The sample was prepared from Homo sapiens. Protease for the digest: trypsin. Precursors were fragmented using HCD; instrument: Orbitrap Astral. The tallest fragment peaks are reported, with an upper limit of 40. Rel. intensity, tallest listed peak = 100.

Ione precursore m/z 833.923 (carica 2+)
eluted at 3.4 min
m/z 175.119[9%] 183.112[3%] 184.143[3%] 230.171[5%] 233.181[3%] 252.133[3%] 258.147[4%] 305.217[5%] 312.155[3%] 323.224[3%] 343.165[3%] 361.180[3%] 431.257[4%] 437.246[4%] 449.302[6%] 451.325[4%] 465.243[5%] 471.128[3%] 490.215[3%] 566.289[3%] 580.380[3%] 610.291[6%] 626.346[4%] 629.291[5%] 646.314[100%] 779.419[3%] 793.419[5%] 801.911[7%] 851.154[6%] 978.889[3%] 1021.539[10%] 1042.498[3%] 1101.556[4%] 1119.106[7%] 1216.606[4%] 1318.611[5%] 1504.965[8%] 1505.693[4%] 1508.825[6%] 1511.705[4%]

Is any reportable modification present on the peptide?
Yes, this peptide carries a TMTpro tag on the N-terminus and carbamidomethylation on C1.

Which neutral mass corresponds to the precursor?
1665.831 Da; that is (m/z − 1.00728) times 2.

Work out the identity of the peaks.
{"y1 +R": 175.119, "y3 +GE": 361.180, "y6 +PST": 646.314, "y11": 1101.556, "b1 +[TMTpro]-C[Carbamidomethyl]": 465.243, "b2 +T": 566.289, "b5 +GGI": 793.419, "b7 +ID": 1021.539, "y6-NH3": 629.291, "a1": 437.246, "cleaved tag": 305.217}

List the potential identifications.
1. [TMTpro]-C[Carbamidomethyl]TGGIIDPSTGER	almost certain, 99%

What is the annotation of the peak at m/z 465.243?
Assignment for m/z 465.243: b1, i.e. the first residue (C), charge 1+.